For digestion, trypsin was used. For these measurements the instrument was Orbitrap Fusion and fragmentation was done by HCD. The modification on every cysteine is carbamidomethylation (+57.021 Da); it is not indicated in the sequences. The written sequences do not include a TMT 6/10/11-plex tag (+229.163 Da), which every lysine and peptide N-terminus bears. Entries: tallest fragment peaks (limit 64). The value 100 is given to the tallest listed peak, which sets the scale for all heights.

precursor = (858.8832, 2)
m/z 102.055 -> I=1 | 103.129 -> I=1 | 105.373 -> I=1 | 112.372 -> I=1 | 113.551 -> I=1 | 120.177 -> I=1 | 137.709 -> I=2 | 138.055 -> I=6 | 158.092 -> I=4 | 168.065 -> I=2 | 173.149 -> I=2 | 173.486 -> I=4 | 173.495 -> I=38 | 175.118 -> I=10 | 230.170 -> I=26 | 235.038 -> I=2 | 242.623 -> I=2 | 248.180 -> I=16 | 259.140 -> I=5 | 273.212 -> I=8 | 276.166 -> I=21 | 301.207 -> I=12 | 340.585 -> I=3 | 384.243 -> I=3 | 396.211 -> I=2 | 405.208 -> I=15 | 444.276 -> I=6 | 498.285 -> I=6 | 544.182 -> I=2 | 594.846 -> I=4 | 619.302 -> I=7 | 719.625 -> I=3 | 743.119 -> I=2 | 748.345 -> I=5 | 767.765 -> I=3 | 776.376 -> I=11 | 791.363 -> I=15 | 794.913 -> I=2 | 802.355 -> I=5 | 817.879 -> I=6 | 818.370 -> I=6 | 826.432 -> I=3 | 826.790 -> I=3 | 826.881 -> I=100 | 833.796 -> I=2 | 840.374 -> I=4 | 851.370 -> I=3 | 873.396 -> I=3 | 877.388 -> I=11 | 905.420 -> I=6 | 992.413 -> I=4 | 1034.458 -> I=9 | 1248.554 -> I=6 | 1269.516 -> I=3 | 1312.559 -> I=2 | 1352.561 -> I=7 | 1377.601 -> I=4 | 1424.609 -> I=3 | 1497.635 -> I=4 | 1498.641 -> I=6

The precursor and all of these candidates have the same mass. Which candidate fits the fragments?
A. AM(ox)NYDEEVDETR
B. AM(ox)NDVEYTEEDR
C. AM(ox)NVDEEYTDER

AM(ox)NYDEEVDETR (A). For the b and y ions, the match counts are 11 for A, 5 for B and 6 for C.

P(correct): 99%
Peaks accounted for:
ion	m/z
y1	175.118
y2	276.166
y3	405.208
y5	619.302
y6	748.345
y7	877.388
y8	992.413
y10	1269.516
b1	301.207
b5	840.374
b9	1312.559
y1-NH3	158.092
y2-NH3	259.140
y11-CH4SO	1352.561
b2-CH4SO	384.243
b3-CH4SO	498.285
b5-CH4SO	776.376
b6-CH4SO	905.420
b7-CH4SO	1034.458
b9-CH4SO	1248.554
b10-CH4SO	1377.601
a1	273.212
p-CH4SO^2+	826.881
immonium E	102.055
intact tag	230.170